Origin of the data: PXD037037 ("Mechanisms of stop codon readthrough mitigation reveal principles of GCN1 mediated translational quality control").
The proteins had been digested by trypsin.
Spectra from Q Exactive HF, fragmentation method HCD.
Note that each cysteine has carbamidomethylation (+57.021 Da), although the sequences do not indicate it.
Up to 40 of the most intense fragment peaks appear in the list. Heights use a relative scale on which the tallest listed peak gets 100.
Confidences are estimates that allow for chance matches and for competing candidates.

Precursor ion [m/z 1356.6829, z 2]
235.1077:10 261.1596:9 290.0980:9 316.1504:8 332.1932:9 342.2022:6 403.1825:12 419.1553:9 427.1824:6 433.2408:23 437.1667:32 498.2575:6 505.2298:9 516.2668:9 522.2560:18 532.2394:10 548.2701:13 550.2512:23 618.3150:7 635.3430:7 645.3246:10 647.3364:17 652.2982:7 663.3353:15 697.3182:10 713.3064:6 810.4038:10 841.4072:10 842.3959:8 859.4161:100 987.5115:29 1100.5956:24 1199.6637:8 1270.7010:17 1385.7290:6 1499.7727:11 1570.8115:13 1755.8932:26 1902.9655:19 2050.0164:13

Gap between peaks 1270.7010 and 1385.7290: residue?
Measured gap 115.0280 versus residue mass 115.0269: a match to aspartate (D).

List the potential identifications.
FSSDILFFGQANDAVLKPDVDTNAK, confident, 99%

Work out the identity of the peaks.
  859.4161 y8
  437.1667 b4
  987.5115 y9
  1755.8932 y17
  1100.5956 y10
  433.2408 y4
  550.2512 b5
  1902.9655 y18
  522.2560 a5
  647.3364 y6
  1270.7010 y12
  663.3353 b6
  2050.0164 y19
  548.2701 y5
  1570.8115 y15
  403.1825 int(SSDI)
  1499.7727 y14
  532.2394 b5-H2O
  841.4072 y8-H2O
  235.1077 b2
  810.4038 b7
  645.3246 b6-H2O
  261.1596 int(LF)
  332.1932 y3
  419.1553 b4-H2O
  290.0980 int(SSD)
  1199.6637 y11
  842.3959 y8-NH3
  316.1504 int(SDI)
  635.3430 a6
  427.1824 int(PDVD)
  342.2022 int(DIL)
  1385.7290 y13

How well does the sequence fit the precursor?
The mass error is +2.6 ppm, as the calculated m/z is 1356.6794.

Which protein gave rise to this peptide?
VWFA domain-containing protein (CELE_T19D12.4, O76836, Caenorhabditis elegans), residues 681 to 705.